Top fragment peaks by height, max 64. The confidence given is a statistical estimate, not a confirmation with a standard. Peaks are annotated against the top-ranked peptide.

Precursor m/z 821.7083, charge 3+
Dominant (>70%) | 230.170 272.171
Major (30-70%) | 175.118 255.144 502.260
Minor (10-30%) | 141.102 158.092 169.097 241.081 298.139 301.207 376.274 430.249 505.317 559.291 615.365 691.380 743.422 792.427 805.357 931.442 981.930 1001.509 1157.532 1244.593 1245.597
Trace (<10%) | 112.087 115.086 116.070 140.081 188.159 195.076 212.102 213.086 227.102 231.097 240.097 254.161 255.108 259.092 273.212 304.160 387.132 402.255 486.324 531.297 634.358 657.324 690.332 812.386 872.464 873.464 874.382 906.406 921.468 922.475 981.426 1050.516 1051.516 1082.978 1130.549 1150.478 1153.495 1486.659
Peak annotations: imm(R-17) (112.09), y1-17 (158.09), y1 (175.12), int(TE-18) (213.09), int(PE) (227.10), tag ion (230.17), int(TE) (231.10), int(EE-18) (241.08), y2-18 (254.16), y2-17 (255.14), int(EE) (259.09), y2 (272.17), a1 (273.21), int(PEA) (298.14), b1 (301.21), a2 (402.26), b2 (430.25), y4 (502.26), a3 (531.30), b3 (559.29), y12^2 (657.32), b4 (690.33), b5 (805.36), b14^2 (874.38), b6 (906.41), y9 (931.44), b16^2 (981.43), b16^2+i (981.93), b8 (1150.48), y11 (1157.53)
ID: (+229.16)-AEEMDTEDRPEASGVDTEPR (almost certain)
Mods: a TMT 6/10/11-plex tag on the N-terminus
Molecular formula: C96[13C]4H160N27[15N]O42S
Calculated mass: 2462.1070 Da
Error: -1.6 ppm
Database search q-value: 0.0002
Organism: Homo sapiens
Measured neutral mass: 2462.103 Da

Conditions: This one is from Homo sapiens. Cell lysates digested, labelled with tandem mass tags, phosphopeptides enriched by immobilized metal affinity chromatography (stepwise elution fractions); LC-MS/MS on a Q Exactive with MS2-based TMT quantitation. Recorded for this sample: strain: MIA PaCa-2; material: cells. Digested with trypsin. Acquisition was done on Q Exactive.